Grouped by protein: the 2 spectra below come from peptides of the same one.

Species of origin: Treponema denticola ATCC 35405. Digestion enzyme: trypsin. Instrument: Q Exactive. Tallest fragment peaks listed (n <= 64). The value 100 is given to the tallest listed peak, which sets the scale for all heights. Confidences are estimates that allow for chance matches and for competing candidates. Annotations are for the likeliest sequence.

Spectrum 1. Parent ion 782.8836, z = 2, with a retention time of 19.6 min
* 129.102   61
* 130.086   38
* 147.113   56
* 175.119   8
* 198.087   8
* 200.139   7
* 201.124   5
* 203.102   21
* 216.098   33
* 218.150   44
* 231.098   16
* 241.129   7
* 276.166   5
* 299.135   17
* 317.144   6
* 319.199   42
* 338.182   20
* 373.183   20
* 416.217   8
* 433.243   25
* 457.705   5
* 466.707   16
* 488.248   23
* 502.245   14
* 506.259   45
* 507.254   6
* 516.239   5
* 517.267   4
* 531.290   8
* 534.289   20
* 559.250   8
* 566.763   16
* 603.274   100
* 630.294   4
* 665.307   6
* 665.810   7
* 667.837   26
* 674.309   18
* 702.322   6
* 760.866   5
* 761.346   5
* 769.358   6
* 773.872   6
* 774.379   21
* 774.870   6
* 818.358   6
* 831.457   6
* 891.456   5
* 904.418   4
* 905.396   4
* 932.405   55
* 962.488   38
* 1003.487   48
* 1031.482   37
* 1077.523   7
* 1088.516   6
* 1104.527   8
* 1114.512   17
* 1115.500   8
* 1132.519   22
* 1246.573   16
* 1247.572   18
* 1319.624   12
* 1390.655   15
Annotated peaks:
m/z 147.113: y1 +K
m/z 218.150: y2 +A
m/z 319.199: y3 +T
m/z 433.243: y4 +N
m/z 534.289: y5 +T
m/z 891.456: y9
m/z 962.488: y10 +A
m/z 1077.523: y11 +D
m/z 667.837: y13^2 +TR
m/z 231.098: b2 +TE
m/z 488.248: b4 +TR
m/z 603.274: b5 +D
m/z 674.309: b6 +A
m/z 761.346: b7 +S
m/z 818.358: b8 +G
m/z 932.405: b9 +N
m/z 466.707: b9^2
m/z 1031.482: b10 +V
m/z 516.239: b10^2
m/z 1132.519: b11 +T
m/z 566.763: b11^2
m/z 1246.573: b12 +N
m/z 129.102: y1-H2O
m/z 130.086: y1-NH3
m/z 200.139: y2-H2O
m/z 201.124: y2-NH3
m/z 416.217: y4-NH3
m/z 517.267: y5-NH3
m/z 457.705: b9-H2O^2
m/z 1114.512: b11-H2O
m/z 1115.500: b11-NH3
m/z 665.307: b13-H2O^2
m/z 665.810: b13-NH3^2
m/z 203.102: a2
m/z 904.418: a9
m/z 1003.487: a10
m/z 1104.527: a11
m/z 773.872: precursor-H2O^2
m/z 774.379: precursor-NH3^2
m/z 198.087: internal-TN-H2O
m/z 216.098: internal-TN
m/z 299.135: internal-TNT-H2O
m/z 317.144: internal-TNT
m/z 373.183: internal-TRD
m/z 1247.572: b12 M+1
Suggested sequence: TETRDASGNVTNTAK
Confidence: 99%
Other contenders: -

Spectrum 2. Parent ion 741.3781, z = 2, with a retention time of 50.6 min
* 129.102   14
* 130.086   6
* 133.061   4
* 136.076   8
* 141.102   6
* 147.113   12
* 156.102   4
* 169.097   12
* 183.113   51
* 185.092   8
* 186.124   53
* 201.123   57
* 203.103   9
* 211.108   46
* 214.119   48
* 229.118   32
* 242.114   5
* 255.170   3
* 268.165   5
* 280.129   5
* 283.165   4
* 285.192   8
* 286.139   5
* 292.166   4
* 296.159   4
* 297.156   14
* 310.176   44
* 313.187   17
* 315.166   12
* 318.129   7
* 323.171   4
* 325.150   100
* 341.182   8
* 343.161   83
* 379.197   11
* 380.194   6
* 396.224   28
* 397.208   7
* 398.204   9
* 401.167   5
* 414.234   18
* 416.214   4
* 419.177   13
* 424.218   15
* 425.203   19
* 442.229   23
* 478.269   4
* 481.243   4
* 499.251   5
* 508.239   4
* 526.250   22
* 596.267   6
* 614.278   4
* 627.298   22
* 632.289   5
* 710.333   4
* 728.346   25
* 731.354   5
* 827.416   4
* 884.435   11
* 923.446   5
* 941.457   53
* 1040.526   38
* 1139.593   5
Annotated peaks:
m/z 147.113: y1 +K
m/z 310.176: y2 +Y
m/z 425.203: y3 +D
m/z 526.250: y4 +T
m/z 627.298: y5 +T
m/z 728.346: y6 +T
m/z 827.416: y7 +V
m/z 884.435: y8 +G
m/z 941.457: y9 +G
m/z 1040.526: y10 +V
m/z 1139.593: y11 +V
m/z 229.118: b2 +EV
m/z 343.161: b3 +N
m/z 442.229: b4 +V
m/z 129.102: y1-H2O
m/z 130.086: y1-NH3
m/z 292.166: y2-H2O
m/z 508.239: y4-H2O
m/z 710.333: y6-H2O
m/z 923.446: y9-H2O
m/z 211.108: b2-H2O
m/z 325.150: b3-H2O
m/z 424.218: b4-H2O
m/z 201.123: a2
m/z 315.166: a3
m/z 414.234: a4
m/z 185.092: internal-TT-H2O
m/z 186.124: internal-VN-CO
m/z 203.103: internal-TT
m/z 214.119: internal-VN
m/z 313.187: internal-VNV
m/z 318.129: internal-TTD
m/z 419.177: internal-TTTD
m/z 136.076: Y immonium
Suggested sequence: EVNVVGGVTTTDYK
Confidence: 99%
Other contenders: -

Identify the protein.
Outer membrane protein beta-barrel domain-containing protein (TDE_2508, Q73JV3).

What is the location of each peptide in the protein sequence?
EVNVVGGVTTTDYK (247-260), TETRDASGNVTNTAK (366-380).

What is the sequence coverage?
The peptides cover 29 of the 455 residues, i.e. 6%.